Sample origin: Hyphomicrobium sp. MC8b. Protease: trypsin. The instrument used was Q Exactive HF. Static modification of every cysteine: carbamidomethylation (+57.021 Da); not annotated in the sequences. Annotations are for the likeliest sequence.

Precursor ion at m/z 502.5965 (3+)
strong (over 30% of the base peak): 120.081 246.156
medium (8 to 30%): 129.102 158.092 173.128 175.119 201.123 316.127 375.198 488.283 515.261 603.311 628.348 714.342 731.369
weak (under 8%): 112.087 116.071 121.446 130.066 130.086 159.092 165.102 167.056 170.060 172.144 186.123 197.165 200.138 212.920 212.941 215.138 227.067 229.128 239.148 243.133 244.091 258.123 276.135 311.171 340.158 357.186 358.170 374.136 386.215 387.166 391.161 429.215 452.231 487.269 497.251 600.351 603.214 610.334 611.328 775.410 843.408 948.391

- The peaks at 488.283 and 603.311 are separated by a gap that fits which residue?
  Spacing 115.028 -> aspartate (D), residue mass 115.027.

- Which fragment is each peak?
  imm. R-NH3	112.09
imm. F	120.08
y1-NH3	158.09
imm. W	159.09
a2	172.14
y1	175.12
b2	200.14
EI-CO internal	215.14
y2-NH3	229.13
EI internal	243.13
QD internal	244.09
y2	246.16
AW internal	258.12
FQ internal	276.14
WE internal	316.13
y3-H2O	357.19
y3-NH3	358.17
y3	375.20
b3	386.22
AWE internal	387.17
FQD internal	391.16
WEI internal	429.22
a4	487.27
y4	488.28
b4-H2O	497.25
b4	515.26
a5	600.35
y5	603.31
b5-H2O	610.33
b5-NH3	611.33
b5	628.35
y6-NH3	714.34
y6	731.37
b6	775.41

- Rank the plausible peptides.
  KAWEIFQDIEAR, very high

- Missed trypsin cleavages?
  1 (after K1).

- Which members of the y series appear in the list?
  y1, y2, y3, y4, y5 and y6.